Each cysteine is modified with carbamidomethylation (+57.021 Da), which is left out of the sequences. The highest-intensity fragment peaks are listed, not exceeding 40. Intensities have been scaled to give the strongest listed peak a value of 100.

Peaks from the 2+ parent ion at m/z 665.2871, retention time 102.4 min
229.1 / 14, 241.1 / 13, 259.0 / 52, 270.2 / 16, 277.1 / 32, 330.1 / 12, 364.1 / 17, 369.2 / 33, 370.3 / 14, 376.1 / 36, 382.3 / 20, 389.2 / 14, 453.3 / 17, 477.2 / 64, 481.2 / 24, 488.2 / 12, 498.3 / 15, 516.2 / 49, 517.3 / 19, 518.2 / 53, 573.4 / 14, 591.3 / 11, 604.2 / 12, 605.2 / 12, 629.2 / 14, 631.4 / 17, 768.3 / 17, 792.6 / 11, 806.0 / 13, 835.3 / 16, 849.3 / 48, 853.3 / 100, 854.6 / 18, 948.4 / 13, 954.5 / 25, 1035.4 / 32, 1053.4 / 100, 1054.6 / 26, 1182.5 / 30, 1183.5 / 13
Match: MSYVGEWTVEE, secure, 99%
Modified residues: none; Share of listed intensity explained: 56%; Observed mass: 1328.560 Da
Fragment annotation:
ion	m/z
y2	277.1
y3	376.1
y4	477.2
y7	849.3
y8	948.4
b3	382.3
b4	481.2
b7	853.3
b8	954.5
b9	1053.4
b10	1182.5
b3-18	364.1
b7-18	835.3
b9-18	1035.4
b9 isotope	1054.6
b10 isotope	1183.5

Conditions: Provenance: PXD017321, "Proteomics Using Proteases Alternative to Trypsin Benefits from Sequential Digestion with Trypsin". Species sampled: Schizosaccharomyces pombe OY26. Cells lysed in RIPA with protease inhibitors, short in-gel run on 4-12% Bis-Tris gel, reduction/alkylation, in-gel digestion (AspN or GluC, 16 h), C18 StageTip desalting; nanoLC C18 110 min gradient, Orbitrap Elite, top-20 CID in ion trap. Sample details: strain: oy26; material: whole cell lysate; extract: in-gel digest with GluC. Digestion: Glu-C. Instrument: LTQ Orbitrap Elite; fragmentation: CID. Fragment m/z values are accurate only to about 0.5.